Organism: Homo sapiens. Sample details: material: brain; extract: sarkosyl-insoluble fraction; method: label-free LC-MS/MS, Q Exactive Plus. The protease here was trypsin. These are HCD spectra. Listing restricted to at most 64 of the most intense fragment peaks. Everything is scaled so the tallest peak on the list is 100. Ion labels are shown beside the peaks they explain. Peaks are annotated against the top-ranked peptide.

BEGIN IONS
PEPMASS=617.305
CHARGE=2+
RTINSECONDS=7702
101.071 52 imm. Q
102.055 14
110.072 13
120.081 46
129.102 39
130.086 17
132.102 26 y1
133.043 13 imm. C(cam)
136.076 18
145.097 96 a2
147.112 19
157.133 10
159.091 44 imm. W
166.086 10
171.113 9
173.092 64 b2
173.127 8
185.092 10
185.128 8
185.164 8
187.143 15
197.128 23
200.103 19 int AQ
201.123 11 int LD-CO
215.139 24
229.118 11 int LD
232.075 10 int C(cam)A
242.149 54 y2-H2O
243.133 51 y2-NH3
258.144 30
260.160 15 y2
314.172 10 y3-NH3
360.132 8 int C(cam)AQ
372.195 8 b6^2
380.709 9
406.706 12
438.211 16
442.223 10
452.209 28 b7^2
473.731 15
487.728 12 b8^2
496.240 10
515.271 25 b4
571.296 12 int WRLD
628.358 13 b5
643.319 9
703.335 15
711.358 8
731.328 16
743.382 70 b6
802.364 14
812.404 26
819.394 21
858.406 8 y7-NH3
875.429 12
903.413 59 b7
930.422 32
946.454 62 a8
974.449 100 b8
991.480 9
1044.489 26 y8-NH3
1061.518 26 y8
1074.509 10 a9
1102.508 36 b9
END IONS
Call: TAWRLDC(cam)AQL
P(correct): 99%
Not ruled out: n/a
Share of listed intensity explained: 64% | Cleavages seen: 7 of 9 | Taxon: Homo sapiens | Observed mass: 1232.595 Da | Order not fixed by the main ion series: T1-A2, W3-R4